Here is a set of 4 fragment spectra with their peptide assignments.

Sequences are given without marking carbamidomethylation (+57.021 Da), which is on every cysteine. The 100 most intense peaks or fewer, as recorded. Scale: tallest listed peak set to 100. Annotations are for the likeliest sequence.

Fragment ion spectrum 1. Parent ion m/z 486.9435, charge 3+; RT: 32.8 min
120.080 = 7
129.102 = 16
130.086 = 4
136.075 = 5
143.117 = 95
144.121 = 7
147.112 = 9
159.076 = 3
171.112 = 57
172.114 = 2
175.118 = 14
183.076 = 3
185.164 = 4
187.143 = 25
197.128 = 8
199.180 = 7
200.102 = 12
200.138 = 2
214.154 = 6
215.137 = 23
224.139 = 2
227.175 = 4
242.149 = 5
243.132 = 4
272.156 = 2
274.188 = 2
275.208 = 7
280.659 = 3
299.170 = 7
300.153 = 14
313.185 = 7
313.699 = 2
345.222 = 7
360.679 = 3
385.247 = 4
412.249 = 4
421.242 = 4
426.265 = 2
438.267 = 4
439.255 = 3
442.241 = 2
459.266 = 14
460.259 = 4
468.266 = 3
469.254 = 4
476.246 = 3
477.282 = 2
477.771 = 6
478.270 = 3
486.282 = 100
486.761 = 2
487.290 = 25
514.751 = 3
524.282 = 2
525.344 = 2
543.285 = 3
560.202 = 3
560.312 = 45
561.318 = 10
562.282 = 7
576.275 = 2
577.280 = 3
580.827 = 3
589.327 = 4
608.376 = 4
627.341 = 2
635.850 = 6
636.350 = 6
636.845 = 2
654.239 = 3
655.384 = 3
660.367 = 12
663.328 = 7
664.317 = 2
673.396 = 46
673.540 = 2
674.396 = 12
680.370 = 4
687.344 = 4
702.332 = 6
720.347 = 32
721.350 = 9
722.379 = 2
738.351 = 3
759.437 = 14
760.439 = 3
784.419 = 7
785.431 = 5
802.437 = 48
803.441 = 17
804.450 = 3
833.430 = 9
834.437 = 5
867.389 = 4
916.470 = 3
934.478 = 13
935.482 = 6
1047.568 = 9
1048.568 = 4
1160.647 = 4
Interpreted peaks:
- 147.112: y1 +K
- 275.208: y2 +K
- 562.282: y5 +GDD
- 663.328: y6 +T
- 720.347: y7 +G
- 360.679: y7++
- 833.430: y8 +I
- 934.478: y9 +T
- 1047.568: y10 +L
- 524.282: y10++
- 1160.647: y11 +L
- 580.827: y11++
- 680.370: y13++ +AQ
- 171.112: b2 +VA
- 299.170: b3 +Q
- 412.249: b4 +L
- 525.344: b5 +L
- 129.102: y1-H2O
- 130.086: y1-NH3
- 702.332: y7-H2O
- 916.470: y9-H2O
- 635.850: y12-H2O++
- 636.350: y12-NH3++
- 608.376: b6-H2O
- 143.117: a2
- 313.185: internal AQL
- 426.265: internal AQLL
- 144.121: a2 13C
- 172.114: b2 13C
- 721.350: y7 13C
- 834.437: y8 13C
- 935.482: y9 13C
- 1048.568: y10 13C
Best match: VAQLLTIGTGDDKK
Confidence in the match: confident
Theoretical neutral mass: 1457.8090 Da

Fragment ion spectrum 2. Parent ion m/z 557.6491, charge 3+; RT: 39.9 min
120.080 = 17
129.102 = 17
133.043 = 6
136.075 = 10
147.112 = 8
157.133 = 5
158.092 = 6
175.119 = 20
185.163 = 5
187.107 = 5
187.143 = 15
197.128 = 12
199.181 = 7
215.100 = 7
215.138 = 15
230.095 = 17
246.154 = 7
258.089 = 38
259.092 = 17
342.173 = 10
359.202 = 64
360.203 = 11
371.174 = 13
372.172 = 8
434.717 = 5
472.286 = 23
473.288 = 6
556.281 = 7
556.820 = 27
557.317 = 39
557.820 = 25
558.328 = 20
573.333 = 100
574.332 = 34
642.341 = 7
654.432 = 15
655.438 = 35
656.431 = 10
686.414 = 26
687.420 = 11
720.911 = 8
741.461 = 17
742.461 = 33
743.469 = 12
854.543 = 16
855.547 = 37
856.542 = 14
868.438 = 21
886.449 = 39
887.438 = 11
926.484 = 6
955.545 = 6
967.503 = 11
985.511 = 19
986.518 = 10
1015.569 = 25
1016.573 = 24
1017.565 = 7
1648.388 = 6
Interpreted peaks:
- 175.119: y1 +R
- 359.202: y3 +PS
- 472.286: y4 +I
- 573.333: y5 +T
- 686.414: y6 +I
- 886.449: b8
- 985.511: b9 +V
- 158.092: y1-NH3
- 342.173: y3-NH3
- 868.438: b8-H2O
- 434.717: b8-H2O++
- 967.503: b9-H2O
- 215.138: a2
- 187.107: internal VD-CO
- 215.100: internal VD
- 360.203: y3 13C
- 473.288: y4 13C
- 574.332: y5 13C
- 687.420: y6 13C
- 986.518: b9 13C
Best match: ELTKAEVDVITIPSR
Confidence in the match: fairly confident
Theoretical neutral mass: 1669.9251 Da

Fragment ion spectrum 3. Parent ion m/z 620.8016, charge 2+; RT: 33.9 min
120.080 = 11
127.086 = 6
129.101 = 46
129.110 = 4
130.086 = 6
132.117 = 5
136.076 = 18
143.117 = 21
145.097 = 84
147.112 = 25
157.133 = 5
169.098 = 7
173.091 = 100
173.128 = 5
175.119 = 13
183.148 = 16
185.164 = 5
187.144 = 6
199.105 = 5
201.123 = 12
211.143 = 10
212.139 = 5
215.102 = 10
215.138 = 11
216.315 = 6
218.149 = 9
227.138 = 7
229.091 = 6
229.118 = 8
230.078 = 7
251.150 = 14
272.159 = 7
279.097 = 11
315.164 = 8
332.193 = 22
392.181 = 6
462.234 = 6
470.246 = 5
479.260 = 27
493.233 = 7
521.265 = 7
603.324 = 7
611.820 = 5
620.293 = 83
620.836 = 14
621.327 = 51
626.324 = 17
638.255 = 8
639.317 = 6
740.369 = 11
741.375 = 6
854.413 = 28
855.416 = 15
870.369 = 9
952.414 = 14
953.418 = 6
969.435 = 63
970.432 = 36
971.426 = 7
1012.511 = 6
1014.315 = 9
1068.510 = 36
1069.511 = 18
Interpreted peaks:
- 147.112: y1 +K
- 218.149: y2 +A
- 332.193: y3 +N
- 479.260: y4 +F
- 626.324: y5 +F
- 740.369: y6 +N
- 854.413: y7 +N
- 969.435: y8 +D
- 1068.510: y9 +V
- 173.091: b2 +TA
- 272.159: b3 +V
- 129.101: y1-H2O
- 130.086: y1-NH3
- 201.123: y2-NH3
- 315.164: y3-NH3
- 462.234: y4-NH3
- 952.414: y8-NH3
- 145.097: a2
- 215.102: internal VD
- 229.091: internal NN
- 230.078: internal DN
- 120.080: immonium F
- 741.375: y6 13C
- 855.416: y7 13C
- 953.418: y8-NH3 13C
- 970.432: y8 13C
- 1069.511: y9 13C
Best match: TAVDNNFFNAK
Confidence in the match: confident
Theoretical neutral mass: 1239.5884 Da

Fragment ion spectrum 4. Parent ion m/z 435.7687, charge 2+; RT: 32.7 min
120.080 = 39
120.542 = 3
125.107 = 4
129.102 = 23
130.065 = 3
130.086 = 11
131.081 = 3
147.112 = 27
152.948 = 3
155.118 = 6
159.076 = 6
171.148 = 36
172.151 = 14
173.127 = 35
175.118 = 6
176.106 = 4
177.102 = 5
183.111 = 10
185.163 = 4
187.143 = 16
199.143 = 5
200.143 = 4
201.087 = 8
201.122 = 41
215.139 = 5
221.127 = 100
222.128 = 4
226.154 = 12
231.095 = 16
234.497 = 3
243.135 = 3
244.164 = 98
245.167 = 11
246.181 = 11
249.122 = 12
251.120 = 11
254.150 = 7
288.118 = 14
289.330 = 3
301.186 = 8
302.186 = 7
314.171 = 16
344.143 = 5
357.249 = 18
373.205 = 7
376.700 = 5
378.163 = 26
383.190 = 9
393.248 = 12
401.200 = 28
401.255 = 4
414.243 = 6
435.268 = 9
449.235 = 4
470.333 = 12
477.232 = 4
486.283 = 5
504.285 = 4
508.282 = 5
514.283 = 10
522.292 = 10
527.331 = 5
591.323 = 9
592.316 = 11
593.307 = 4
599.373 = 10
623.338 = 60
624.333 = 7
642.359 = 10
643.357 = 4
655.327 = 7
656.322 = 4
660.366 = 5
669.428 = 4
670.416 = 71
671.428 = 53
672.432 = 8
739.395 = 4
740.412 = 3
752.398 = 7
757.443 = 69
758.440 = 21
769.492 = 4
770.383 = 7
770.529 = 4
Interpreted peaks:
- 147.112: y1 +K
- 244.164: y2 +P
- 357.249: y3 +L
- 470.333: y4 +I
- 599.373: y5 +E
- 670.416: y6 +A
- 757.443: y7 +S
- 201.122: b2 +LS
- 401.200: b4 +AE
- 514.283: b5 +I
- 129.102: y1-H2O
- 130.086: y1-NH3
- 226.154: y2-H2O
- 740.412: y7-NH3
- 183.111: b2-H2O
- 254.150: b3-H2O
- 383.190: b4-H2O
- 173.127: a2
- 373.205: a4
- 288.118: internal SAE
- 314.171: internal AEI
- 245.167: y2 13C
- 758.440: y7 13C
Best match: LSAEILPK
Confidence in the match: confident
Theoretical neutral mass: 869.5222 Da

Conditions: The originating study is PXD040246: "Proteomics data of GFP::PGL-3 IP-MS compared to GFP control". Sampled organism(s): Caenorhabditis elegans. Recorded for this sample: material: embryos; treatment: heat stress (26 °C); extract: GFP-Trap immunoprecipitation. The peptides result from digestion with trypsin. Fragment spectra were generated by HCD and measured on Orbitrap Exploris 480.